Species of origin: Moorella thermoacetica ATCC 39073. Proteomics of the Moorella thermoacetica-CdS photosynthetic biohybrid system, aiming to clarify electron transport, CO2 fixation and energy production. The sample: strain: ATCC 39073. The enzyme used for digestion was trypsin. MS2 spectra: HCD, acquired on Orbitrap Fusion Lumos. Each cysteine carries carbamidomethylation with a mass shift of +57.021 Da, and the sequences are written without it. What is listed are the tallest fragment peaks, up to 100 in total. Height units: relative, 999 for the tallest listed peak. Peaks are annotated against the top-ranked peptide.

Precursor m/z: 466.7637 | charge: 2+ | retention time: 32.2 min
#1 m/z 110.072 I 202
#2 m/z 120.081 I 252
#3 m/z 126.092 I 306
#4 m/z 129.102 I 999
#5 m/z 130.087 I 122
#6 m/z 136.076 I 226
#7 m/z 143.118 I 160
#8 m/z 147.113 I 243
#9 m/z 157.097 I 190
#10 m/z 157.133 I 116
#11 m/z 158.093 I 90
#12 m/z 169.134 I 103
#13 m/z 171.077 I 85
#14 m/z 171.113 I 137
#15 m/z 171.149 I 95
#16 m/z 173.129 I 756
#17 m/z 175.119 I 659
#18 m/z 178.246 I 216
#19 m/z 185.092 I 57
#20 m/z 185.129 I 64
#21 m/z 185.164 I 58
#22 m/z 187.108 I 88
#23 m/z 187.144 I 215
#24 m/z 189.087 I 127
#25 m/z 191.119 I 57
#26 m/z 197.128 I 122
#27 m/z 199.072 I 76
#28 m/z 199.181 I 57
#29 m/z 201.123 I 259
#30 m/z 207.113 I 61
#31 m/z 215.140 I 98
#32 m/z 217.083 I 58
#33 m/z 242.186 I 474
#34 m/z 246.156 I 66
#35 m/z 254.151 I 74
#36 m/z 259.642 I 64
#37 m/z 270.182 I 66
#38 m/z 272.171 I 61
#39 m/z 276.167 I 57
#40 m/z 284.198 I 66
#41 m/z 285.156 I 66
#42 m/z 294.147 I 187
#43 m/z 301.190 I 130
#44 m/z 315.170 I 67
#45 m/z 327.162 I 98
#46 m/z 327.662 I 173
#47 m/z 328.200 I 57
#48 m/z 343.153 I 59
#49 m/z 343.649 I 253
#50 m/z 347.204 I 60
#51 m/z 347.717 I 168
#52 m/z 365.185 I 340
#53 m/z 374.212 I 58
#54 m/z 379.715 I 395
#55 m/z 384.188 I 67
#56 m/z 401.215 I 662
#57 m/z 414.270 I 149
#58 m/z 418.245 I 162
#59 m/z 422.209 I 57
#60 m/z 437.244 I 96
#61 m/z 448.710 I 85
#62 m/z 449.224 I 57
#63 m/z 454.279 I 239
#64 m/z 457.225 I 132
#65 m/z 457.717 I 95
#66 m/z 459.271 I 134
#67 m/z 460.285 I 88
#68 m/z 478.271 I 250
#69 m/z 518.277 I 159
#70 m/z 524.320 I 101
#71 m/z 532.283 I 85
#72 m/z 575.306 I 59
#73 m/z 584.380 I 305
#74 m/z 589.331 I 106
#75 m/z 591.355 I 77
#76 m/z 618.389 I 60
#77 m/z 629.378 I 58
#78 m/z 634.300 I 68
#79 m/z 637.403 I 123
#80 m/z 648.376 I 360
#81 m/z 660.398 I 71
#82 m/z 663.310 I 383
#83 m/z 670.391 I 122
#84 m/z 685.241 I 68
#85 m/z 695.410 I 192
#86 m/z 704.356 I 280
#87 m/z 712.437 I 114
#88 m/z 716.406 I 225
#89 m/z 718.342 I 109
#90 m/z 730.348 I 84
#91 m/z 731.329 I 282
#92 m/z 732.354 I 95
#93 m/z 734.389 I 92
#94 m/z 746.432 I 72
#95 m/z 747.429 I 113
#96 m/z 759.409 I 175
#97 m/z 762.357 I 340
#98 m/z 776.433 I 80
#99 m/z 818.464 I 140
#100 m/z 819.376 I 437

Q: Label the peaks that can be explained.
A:
147.113 y1 +K
294.147 y2 +M[+15.9949]
365.185 y3 +A
478.271 y4 +L
591.355 y5 +I
648.376 y6 +G
776.433 y7 +Q
157.097 b2 +GV
285.156 b3 +Q
130.087 y1-NH3
301.190 y3-CH4SO
414.270 y4-CH4SO
584.380 y6-CH4SO
712.437 y7-CH4SO
759.409 y7-NH3
129.102 a2

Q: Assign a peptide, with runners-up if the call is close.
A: GVQGILAM[+15.9949]K
Confidence: near certain, 99%

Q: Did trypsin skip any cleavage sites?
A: None were missed.

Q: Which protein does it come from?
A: Bifunctional NAD(P)H-hydrate repair enzyme Nnr (nnr, Q2RGI2), residues 290 to 298; number of other genes with the same peptide: 1.

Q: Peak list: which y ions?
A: y1, y2, y3, y4, y5, y6 and y7.

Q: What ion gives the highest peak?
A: It is a2 at m/z 129.102: the first 2 residues (GV), charge 1+, minus CO.